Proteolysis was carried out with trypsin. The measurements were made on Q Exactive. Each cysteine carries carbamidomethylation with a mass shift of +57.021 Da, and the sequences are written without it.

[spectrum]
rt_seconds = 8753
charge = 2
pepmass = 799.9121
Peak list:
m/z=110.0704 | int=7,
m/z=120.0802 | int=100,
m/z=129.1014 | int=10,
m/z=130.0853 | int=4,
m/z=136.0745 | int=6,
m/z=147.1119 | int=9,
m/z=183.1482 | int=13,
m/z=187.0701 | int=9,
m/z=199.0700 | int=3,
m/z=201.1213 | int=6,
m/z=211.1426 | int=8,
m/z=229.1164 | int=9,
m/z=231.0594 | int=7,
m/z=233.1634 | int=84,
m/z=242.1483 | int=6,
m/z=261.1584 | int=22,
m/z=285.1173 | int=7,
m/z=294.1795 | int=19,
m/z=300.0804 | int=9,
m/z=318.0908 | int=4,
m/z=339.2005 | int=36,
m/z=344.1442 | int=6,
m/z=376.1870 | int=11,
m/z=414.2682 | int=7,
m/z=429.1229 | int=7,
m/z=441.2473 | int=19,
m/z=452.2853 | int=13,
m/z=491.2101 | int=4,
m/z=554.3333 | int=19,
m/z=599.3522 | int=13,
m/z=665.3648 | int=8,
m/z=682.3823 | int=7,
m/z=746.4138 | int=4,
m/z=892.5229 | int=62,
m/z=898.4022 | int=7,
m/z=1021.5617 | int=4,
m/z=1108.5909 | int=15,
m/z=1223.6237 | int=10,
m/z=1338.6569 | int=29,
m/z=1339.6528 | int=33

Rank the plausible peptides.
{"FLDDSEPIQLFFK": "firm"}

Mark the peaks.
imm F 120.0802
y1-18 129.1014
y1-17 130.0853
y1 147.1119
int. PI-28 183.1482
int. LD-28 201.1213
int. PI 211.1426
int. LD 229.1164
int. DD 231.0594
a2 233.1634
int. IQ 242.1483
b2 261.1584
y2 294.1795
int. DDS-18 300.0804
int. DDS 318.0908
int. PIQ 339.2005
int. LDD 344.1442
b3 376.1870
y3 441.2473
int. PIQL 452.2853
b4 491.2101
y4 554.3333
int. PIQLF 599.3522
y5-17 665.3648
y5 682.3823
int. PIQLFF 746.4138
y7 892.5229
y8 1021.5617
y9 1108.5909
y10 1223.6237
y11 1338.6569
y11 iso1 1339.6528